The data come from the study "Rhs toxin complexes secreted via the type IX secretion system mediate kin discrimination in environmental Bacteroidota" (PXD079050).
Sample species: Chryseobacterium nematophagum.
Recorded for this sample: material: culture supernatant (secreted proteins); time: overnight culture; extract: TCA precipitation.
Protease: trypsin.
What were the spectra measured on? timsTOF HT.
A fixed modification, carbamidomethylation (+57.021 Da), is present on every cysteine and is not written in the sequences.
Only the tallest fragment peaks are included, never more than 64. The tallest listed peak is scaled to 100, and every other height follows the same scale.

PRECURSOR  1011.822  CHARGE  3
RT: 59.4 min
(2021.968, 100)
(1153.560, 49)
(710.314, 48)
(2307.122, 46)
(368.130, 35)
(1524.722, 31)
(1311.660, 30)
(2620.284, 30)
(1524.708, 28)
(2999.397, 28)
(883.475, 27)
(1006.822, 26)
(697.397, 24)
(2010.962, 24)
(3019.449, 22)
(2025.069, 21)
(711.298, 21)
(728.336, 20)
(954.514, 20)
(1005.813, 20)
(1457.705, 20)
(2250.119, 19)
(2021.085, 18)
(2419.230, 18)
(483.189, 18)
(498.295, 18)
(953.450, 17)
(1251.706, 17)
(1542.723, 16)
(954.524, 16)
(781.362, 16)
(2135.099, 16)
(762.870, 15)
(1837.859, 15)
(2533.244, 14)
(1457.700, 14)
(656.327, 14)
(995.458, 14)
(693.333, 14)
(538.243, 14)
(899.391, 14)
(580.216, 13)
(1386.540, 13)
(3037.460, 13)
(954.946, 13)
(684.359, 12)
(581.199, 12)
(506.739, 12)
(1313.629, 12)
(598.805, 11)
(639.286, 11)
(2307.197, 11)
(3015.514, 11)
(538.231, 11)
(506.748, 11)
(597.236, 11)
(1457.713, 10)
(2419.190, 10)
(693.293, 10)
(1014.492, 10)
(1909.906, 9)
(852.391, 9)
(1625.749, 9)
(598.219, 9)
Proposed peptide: QGNNSNLGNLLADYTFDGANAWAQTHLK
How sure: probable, 90%
Mods: none
Species: Chryseobacterium nematophagum
Precursor neutral mass: 3032.444 Da
Residues the ladder does not order: Q1-N4, G8-N9, A12-F16, G18-N20, A23-Q24, T25-K28
Peak assignments:
498.295	y4
697.397	y6
883.475	y7
954.514	y8
598.805	y11 2+
1311.660	y12
656.327	y12 2+
954.946	y17 2+
2021.968	y18
1153.560	y21 2+
2419.190	y22
2533.244	y23
2620.284	y24
728.336	b7
899.391	b9
1837.859	b17
1542.723	y14-NH3
483.189	b5-H2O
597.236	b6-H2O
598.219	b6-NH3
710.314	b7-H2O
711.298	b7-NH3
995.458	b10-NH3
1005.813	parent-H2O 3+